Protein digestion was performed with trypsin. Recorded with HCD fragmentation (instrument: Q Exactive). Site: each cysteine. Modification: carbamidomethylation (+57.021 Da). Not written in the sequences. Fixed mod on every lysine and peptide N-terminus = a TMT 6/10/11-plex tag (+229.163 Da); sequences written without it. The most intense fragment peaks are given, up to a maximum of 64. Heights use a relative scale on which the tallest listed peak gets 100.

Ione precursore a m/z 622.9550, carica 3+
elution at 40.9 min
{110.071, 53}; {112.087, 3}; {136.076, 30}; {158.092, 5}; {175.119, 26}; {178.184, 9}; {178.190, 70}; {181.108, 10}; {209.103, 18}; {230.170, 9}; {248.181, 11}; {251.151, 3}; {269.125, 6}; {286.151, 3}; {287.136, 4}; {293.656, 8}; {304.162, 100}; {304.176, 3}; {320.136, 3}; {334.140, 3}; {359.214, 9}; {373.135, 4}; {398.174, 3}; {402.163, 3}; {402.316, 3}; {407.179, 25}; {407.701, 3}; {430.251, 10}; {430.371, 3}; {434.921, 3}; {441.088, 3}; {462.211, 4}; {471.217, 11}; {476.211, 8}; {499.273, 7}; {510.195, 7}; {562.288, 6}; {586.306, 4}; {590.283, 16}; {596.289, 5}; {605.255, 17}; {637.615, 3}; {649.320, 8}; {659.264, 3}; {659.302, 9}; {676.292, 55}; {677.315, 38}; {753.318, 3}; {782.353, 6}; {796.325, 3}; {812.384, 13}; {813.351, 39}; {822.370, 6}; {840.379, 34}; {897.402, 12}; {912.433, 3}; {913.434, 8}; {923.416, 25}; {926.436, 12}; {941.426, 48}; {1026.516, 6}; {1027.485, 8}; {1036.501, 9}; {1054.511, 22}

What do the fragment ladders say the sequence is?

The precursor ion at m/z 622.9550 carries charge 3+, so its neutral mass is 1865.843 Da.

y ions read from the C-terminal end; the starting point is water plus a proton (19.018):
y1 175.119: +156.101 = R
y2 304.162: +129.043 = E
y4 476.211: +172.049 = a gap, perhaps D + G
y5 605.255: +129.044 = E
y6 676.292: +71.037 = A
y7 813.351: +137.059 = H
y8 926.436: +113.085 = L/I
y9 1027.485: +101.049 = T
From the last y ion up to MH+: 839.37 = a gap, not read here

b-ion series, N-terminus onward, starting at 1.007 (a proton):
b1 359.214: +358.207 = E with the terminal +229.16
b2 430.251: +71.037 = A
b3 590.283: +160.032 = C(+57.02)
b4 677.315: +87.032 = S
b5 840.379: +163.064 = Y
b6 941.426: +101.047 = T
b7 1054.511: +113.085 = L/I

The steps fix EACSYTLHAE[172.049]ER, where a mass stands for residues that they leave open. I and L are not distinguished.

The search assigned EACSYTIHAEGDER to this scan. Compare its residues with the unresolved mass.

The gap of 172.049 is GD, calculated 172.048.
Its calculated mass is 1865.842 Da, and the precursor gives 1865.843.

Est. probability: 99%
Fragment ions:
m/z 175.119: y1
m/z 304.162: y2
m/z 476.211: y4
m/z 605.255: y5
m/z 676.292: y6
m/z 813.351: y7
m/z 407.179: y7++
m/z 926.436: y8
m/z 1027.485: y9
m/z 359.214: b1
m/z 430.251: b2
m/z 590.283: b3
m/z 677.315: b4
m/z 840.379: b5
m/z 941.426: b6
m/z 1054.511: b7
m/z 596.289: b8++
m/z 782.353: b12++
m/z 158.092: y1-NH3
m/z 286.151: y2-H2O
m/z 287.136: y2-NH3
m/z 402.163: y3-NH3
m/z 659.264: y6-NH3
m/z 796.325: y7-NH3
m/z 398.174: y7-H2O++
m/z 659.302: b4-H2O
m/z 822.370: b5-H2O
m/z 923.416: b6-H2O
m/z 1036.501: b7-H2O
m/z 562.288: a3
m/z 649.320: a4
m/z 812.384: a5
m/z 913.434: a6
m/z 1026.516: a7
m/z 181.108: HA-CO internal
m/z 209.103: HA internal
m/z 251.151: IH internal
m/z 373.135: AEGD internal
m/z 110.071: immonium H
m/z 112.087: immonium R-NH3
m/z 136.076: immonium Y
m/z 230.170: intact tag